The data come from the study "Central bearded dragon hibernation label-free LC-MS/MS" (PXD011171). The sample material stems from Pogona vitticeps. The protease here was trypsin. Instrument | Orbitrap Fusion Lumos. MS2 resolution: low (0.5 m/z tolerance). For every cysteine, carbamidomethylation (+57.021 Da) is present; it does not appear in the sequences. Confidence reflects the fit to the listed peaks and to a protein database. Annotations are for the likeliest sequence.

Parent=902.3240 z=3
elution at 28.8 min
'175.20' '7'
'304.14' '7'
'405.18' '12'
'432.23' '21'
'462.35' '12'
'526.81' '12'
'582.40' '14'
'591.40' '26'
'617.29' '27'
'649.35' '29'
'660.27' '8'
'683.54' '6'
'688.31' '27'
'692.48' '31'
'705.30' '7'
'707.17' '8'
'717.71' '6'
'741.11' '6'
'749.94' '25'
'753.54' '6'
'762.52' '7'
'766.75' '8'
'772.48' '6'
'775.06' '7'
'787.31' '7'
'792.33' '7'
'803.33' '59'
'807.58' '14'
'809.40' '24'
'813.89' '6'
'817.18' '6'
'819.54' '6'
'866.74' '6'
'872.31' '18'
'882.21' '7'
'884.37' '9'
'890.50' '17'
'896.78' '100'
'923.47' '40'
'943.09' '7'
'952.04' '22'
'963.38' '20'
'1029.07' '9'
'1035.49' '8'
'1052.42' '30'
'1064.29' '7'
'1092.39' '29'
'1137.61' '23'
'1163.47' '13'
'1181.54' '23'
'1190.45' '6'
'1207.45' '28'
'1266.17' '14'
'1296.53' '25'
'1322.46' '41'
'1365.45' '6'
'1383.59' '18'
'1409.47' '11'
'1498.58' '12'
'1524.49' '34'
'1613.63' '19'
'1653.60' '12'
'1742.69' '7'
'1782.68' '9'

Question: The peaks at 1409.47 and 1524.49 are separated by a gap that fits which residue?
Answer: Gap: 115.02 | Match: aspartate (D) | Residue mass: 115.03

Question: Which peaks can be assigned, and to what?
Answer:
175.20	y1 +R
304.14	y2 +E
649.35	y5 +GCK
809.40	y6 +C
405.18	y6²⁺
923.47	y7 +N
462.35	y7²⁺
1052.42	y8 +E
526.81	y8²⁺
1181.54	y9 +E
591.40	y9²⁺
1296.53	y10 +D
1383.59	y11 +S
692.48	y11²⁺
1498.58	y12 +D
749.94	y12²⁺
1613.63	y13 +D
807.58	y13²⁺
1742.69	y14 +E
872.31	y14²⁺
952.04	y15²⁺ +C
617.29	b5
688.31	b6 +A
803.33	b7 +D
963.38	b8 +C
1092.39	b9 +E
1207.45	b10 +D
1322.46	b11 +D
1409.47	b12 +S
705.30	b12²⁺
1524.49	b13 +D
1653.60	b14 +E
1782.68	b15 +E
1029.07	b17²⁺ +NC
792.33	y6-NH3
1035.49	y8-NH3
1163.47	y9-H2O
683.54	y11-H2O²⁺
943.09	y15-H2O²⁺
1190.45	b10-NH3
660.27	a6
432.23	b3 or y3
1137.61	y19²⁺ or b19²⁺
1266.17	b21²⁺ or y21-H2O²⁺
896.78	precursor-H2O³⁺

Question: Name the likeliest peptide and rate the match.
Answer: RCDGQADCEDDSDEENCGCKER
Assignment confidence: confident

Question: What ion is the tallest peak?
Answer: m/z 896.78, ion precursor-H2O³⁺, the whole peptide after loss of water.

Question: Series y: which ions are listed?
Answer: y1, y2, y5, y6, y7, y8, y9, y10, y11, y12, y13, y14 and y15.

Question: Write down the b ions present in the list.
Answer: b5, b6, b7, b8, b9, b10, b11, b12, b13, b14, b15 and b17.